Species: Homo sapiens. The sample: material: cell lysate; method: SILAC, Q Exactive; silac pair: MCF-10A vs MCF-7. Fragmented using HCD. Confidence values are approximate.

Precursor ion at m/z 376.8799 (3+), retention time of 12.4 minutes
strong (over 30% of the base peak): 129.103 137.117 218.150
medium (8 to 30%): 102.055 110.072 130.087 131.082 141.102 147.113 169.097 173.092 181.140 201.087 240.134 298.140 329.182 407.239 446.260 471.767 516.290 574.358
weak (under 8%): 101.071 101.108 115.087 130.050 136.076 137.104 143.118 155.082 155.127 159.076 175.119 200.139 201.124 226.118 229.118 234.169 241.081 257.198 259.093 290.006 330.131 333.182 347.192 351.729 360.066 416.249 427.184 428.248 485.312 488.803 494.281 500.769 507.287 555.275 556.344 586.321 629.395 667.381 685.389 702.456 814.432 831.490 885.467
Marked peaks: 147.11 y(1) +K | 218.15 y(2) +A | 347.19 y(3) +E | 446.26 y(4) +V | 574.36 y(5) +K | 702.46 y(6) +K | 351.73 y(6)(2+) | 831.49 y(7) +E | 416.25 y(7)(2+) | 516.29 y(9)(2+) +AE | 169.10 b(2) +PA | 298.14 b(3) +E | 427.18 b(4) +E | 555.28 b(5) +K | 129.10 y(1)-H2O | 130.09 y(1)-NH3 | 200.14 y(2)-H2O | 201.12 y(2)-NH3 | 329.18 y(3)-H2O | 428.25 y(4)-H2O | 556.34 y(5)-H2O | 407.24 y(7)-H2O(2+) | 471.77 y(8)-H2O(2+) | 507.29 y(9)-H2O(2+) | 333.18 b(6)-H2O(2+) | 141.10 a(2) | 173.09 internal AE-CO | 201.09 internal AE | 229.12 internal VE | 241.08 internal EE-H2O | 257.20 internal KK | 259.09 internal EE | 330.13 internal AEE | 485.31 internal EKKV | 101.11 Imm-K | 102.06 Imm-E
Likeliest peptide: PAEEKKVEAK
Confidence in the match: almost certain
Elemental formula: C49H85N13O17; Precursor error: -0.7 ppm; Matched intensity: 68%; Backbone bonds with an ion: 9 of 9; Protein match: Large ribosomal subunit protein P1 (RPLP1, P05386); Neutral mass: 1127.618 Da